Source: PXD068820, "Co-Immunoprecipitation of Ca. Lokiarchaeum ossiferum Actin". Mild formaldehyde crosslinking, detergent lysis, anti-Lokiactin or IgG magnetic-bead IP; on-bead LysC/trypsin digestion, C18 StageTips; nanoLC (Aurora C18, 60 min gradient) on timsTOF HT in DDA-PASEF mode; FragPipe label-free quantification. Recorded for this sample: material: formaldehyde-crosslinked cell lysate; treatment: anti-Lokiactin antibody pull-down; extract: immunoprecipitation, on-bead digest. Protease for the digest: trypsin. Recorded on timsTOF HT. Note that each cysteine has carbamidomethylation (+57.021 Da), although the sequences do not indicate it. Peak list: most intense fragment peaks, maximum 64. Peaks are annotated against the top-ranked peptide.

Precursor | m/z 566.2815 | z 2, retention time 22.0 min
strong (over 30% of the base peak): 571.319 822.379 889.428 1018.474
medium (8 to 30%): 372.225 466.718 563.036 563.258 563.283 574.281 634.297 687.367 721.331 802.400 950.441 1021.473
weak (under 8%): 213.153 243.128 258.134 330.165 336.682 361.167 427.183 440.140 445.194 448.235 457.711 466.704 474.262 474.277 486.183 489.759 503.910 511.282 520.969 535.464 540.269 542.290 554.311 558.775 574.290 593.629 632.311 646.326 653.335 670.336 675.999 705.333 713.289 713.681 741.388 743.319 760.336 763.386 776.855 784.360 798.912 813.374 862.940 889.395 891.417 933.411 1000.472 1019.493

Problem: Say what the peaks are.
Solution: 330.165 b3+ | 372.225 y3+ | 427.183 b4-H2O+ | 445.194 b4+ | 540.269 b5-H2O+ | 574.281 y5+ | 670.336 y6-NH3+ | 687.367 y6+ | 760.336 b7+ | 802.400 y7+ | 889.428 y8+ | 1000.472 y9-H2O+ | 1018.474 y9+

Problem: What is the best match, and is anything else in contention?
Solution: IESDLSDPQK
Confidence: very strong

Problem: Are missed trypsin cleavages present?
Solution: None present.

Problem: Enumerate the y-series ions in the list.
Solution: y3, y5, y6, y7, y8 and y9.

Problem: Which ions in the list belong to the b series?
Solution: b3, b4 and b7.

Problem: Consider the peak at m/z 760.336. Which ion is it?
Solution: Peak m/z 760.336 -> b7+: the first 7 residues (IESDLSD), charge 1+.